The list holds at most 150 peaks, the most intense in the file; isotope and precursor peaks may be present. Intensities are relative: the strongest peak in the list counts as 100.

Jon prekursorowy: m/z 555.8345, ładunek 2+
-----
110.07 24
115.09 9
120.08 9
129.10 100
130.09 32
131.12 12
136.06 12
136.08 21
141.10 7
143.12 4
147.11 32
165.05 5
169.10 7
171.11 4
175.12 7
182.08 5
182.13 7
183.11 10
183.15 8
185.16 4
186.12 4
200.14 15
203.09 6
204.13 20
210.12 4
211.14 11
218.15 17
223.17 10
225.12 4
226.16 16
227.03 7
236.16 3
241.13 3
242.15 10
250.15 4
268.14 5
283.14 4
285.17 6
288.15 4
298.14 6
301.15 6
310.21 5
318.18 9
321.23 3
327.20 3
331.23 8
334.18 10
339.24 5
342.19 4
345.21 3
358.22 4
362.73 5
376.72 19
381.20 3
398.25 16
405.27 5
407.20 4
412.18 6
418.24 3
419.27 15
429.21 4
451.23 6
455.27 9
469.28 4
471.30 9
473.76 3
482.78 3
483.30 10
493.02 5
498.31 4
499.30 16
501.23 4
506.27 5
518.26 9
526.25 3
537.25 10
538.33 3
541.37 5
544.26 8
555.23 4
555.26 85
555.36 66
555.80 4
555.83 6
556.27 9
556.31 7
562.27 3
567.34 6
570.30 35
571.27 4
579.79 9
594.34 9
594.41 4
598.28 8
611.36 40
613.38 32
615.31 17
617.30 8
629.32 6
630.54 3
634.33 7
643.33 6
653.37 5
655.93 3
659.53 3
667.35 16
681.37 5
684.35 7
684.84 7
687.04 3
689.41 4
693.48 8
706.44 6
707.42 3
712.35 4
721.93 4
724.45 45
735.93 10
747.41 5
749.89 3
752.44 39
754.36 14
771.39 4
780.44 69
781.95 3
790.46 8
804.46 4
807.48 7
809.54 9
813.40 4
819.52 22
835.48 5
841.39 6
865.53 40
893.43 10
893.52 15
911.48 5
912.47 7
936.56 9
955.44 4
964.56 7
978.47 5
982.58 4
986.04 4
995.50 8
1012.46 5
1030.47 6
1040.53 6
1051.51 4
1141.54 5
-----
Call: VAQRDPIIAK - 99%
Mods: none; Monoisotopic mass: 1109.6557 Da; Matched intensity: 30%; Bonds covered: 7 of 9; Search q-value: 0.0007; Species: Homo sapiens
Peaks accounted for: y1-H2O at 129.10; b7 at 780.44; a8 at 865.53; a7 at 752.44; b5 at 570.30; y1-NH3 at 130.09; y1 at 147.11; y2 at 218.15; b6 at 667.35; y2-H2O at 200.14; b8 at 893.52; b6++ at 334.18; a9 at 936.56; b4 at 455.27; y3 at 331.23; b9 at 964.56; precursor++ at 555.83; y5 at 541.37; a2 at 143.12; b2 at 171.11; b9++ at 482.78

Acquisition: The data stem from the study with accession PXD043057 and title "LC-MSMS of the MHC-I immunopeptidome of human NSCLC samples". The biological source of the sample is Homo sapiens. Experimental condition: material: lung tumor tissue; clinical group: non-small cell lung carcinoma; extract: MHC class I immunoprecipitation (W6/32), eluted peptides. No protease digestion was performed before the peptides were measured. What were the spectra measured on? orbitrap.